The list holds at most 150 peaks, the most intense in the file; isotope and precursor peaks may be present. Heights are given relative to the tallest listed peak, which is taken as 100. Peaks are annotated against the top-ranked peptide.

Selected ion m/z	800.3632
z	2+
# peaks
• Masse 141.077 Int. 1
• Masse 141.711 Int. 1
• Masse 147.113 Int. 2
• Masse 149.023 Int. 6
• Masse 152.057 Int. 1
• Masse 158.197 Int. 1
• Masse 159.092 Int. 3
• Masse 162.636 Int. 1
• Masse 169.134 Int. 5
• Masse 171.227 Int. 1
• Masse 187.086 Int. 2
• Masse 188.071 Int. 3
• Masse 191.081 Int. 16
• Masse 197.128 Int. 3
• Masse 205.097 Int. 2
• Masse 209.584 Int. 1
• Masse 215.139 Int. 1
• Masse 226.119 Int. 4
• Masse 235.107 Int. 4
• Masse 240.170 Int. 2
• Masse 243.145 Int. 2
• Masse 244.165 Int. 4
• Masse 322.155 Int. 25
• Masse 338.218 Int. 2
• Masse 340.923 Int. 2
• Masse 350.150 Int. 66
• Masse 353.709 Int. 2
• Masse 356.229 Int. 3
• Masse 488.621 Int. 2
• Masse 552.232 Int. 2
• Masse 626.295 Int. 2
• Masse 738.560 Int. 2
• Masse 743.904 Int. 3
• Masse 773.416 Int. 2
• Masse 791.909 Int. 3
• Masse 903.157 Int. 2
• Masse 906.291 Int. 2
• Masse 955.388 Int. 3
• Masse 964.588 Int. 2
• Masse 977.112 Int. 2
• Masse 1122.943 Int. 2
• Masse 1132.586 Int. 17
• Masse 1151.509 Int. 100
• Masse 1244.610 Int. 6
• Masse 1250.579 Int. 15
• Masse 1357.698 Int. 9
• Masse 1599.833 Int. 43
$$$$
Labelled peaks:
mz,ion
147.113,y_1
159.092,imm(W)
169.134,int. VP-CO
197.128,int. VP
322.155,a_2
350.150,b_2
955.388,y_7
1151.509,y_9
1250.579,y_10
Possible identities:
1. YWVPVEYEEEEK (90%)
Modified residues: none; Calculated mass: 1598.7141 Da; Mass error: -1.4 ppm; Matched intensity: 57%; From protein: Protein flightless-1 homolog (Flii, Q9JJ28); Position in protein: 940-951; Protein's organism: Mus musculus; Measured neutral mass: 1598.712 Da

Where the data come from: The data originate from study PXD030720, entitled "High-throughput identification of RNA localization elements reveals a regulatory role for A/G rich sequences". Origin (species): Mus musculus. Experimental condition: material: RNA pull-down eluate from differentiated neuronal cell lysate; extract: desthiobiotinylated RNA affinity purification. Enzyme used for proteolysis: trypsin. MS used: Q Exactive HF. The peak lists were processed by MaxQuant, which moves fragments of known charge to their 1+ m/z.